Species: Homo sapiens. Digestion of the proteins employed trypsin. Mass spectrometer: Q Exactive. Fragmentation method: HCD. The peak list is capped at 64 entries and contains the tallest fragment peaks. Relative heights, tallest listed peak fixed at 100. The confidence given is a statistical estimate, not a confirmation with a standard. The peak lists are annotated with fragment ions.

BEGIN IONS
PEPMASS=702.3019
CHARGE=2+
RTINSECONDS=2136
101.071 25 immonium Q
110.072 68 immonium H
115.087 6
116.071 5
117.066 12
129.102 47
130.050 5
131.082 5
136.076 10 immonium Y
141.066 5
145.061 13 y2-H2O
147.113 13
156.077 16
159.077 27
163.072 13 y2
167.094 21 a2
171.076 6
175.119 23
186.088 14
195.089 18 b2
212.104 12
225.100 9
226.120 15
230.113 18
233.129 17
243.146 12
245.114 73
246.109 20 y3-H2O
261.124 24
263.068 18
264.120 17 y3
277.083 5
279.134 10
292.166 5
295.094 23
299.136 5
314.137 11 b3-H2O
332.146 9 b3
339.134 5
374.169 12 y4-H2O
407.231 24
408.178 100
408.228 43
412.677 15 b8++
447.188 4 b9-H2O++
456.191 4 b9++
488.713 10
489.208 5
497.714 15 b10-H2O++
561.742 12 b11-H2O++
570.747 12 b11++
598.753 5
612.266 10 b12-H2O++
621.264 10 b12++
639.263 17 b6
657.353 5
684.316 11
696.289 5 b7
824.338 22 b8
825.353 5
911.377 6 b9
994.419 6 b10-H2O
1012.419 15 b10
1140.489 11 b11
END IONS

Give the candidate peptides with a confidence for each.
1. HGHSGYGQSTQTGS (prob. 99%)